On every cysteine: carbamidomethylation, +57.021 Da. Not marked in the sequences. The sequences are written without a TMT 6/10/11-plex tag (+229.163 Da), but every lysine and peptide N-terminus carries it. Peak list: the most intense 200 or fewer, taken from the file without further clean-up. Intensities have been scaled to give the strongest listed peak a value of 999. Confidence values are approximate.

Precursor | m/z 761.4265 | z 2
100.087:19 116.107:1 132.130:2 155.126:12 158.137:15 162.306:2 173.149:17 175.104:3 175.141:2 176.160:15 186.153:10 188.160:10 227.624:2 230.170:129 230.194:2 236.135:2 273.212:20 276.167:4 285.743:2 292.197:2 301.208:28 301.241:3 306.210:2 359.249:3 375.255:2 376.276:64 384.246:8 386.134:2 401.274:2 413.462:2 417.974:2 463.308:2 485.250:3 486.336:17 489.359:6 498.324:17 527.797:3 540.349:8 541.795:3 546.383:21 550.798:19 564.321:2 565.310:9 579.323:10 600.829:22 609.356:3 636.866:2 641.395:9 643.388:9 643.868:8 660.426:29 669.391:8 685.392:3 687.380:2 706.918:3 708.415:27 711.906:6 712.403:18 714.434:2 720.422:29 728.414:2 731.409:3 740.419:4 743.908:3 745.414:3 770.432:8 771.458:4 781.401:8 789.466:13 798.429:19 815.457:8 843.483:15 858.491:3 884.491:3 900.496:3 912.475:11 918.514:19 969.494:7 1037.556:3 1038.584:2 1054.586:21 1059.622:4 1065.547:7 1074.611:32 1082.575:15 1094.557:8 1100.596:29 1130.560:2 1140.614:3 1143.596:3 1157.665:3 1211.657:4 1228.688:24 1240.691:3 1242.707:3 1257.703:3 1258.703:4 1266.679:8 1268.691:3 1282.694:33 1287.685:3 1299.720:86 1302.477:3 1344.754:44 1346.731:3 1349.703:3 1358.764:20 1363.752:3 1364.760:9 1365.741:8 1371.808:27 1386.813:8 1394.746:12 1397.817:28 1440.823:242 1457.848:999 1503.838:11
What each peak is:
| m/z | ion |
|---|---|
| 376.276 | y1 |
| 489.359 | y2 |
| 546.383 | y3 |
| 660.426 | y4 |
| 789.466 | y5 |
| 918.514 | y6 |
| 1074.611 | y7 |
| 301.208 | b1 |
| 359.249 | y1-NH3 |
| 771.458 | y5-H2O |
| 900.496 | y6-H2O |
| 384.246 | b2-CH4SO |
| 540.349 | b3-CH4SO |
| 669.391 | b4-CH4SO |
| 798.429 | b5-CH4SO |
| 912.475 | b6-CH4SO |
| 969.494 | b7-CH4SO |
| 1082.575 | b8-CH4SO |
| 273.212 | a1 |
| 230.170 | whole tag |
Leading candidate: AM(+15.99)REENGLK, probability 90%
Formula: C58[13C]8H114N16[15N]2O20S
Theoretical neutral mass: 1520.8387 Da
Share of listed intensity explained: 17%
Bond coverage: 8 of 8
Taxon: Homo sapiens
Neutral mass: 1520.838 Da

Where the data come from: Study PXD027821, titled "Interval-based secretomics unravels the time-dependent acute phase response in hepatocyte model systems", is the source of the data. The sample under study is from Homo sapiens. Recorded for this sample: material: secretome (cell culture supernatant). The peptides result from digestion with trypsin. What were the spectra measured on? Q Exactive.